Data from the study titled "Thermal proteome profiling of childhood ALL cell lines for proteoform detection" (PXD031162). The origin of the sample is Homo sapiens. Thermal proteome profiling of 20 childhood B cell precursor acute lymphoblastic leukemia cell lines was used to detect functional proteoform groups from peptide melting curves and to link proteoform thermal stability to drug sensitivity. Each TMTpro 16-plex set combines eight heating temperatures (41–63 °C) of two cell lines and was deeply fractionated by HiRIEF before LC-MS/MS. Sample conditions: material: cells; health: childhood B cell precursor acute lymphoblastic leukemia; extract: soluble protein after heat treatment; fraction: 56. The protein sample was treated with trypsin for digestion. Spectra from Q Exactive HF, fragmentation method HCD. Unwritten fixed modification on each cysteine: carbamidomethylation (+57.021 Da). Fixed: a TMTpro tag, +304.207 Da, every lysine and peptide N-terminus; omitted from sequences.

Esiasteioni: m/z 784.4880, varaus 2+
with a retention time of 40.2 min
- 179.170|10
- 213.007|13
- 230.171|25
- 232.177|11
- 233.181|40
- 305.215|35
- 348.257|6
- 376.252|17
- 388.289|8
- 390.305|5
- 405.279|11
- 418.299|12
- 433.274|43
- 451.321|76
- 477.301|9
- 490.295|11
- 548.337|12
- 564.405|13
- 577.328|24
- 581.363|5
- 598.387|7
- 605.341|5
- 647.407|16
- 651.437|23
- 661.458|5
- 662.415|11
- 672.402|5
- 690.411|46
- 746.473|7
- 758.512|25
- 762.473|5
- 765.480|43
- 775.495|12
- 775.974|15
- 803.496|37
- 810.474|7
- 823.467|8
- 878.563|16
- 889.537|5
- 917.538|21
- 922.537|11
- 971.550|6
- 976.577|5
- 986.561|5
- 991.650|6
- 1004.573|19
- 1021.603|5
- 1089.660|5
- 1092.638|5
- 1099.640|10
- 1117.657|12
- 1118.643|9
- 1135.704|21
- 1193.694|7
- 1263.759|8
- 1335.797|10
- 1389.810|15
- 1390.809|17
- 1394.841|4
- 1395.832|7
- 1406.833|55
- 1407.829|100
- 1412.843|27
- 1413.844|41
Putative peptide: QGSLINSLK 0.99
Modified residues: only the fixed ones
Backbone bonds with an ion: 8 of 8
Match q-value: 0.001
Protein's organism: Homo sapiens
Order taken from the database: none
Fragment ions:
| m/z | ion |
|---|---|
| 305.22 | tag ion |
| 405.28 | a1+ |
| 433.27 | b1+ |
| 451.32 | y1+ |
| 490.30 | b2+ |
| 564.41 | y2+ |
| 577.33 | b3+ |
| 651.44 | y3+ |
| 662.42 | a4+ |
| 672.40 | b4-H2O+ |
| 690.41 | b4+ |
| 765.48 | y4+ |
| 775.97 | parent-NH3++ |
| 803.50 | b5+ |
| 878.56 | y5+ |
| 917.54 | b6+ |
| 976.58 | a7+ |
| 986.56 | b7-H2O+ |
| 991.65 | y6+ |
| 1004.57 | b7+ |
| 1089.66 | a8+ |
| 1099.64 | b8-H2O+ |
| 1117.66 | b8+ |
| 1135.70 | y8+ |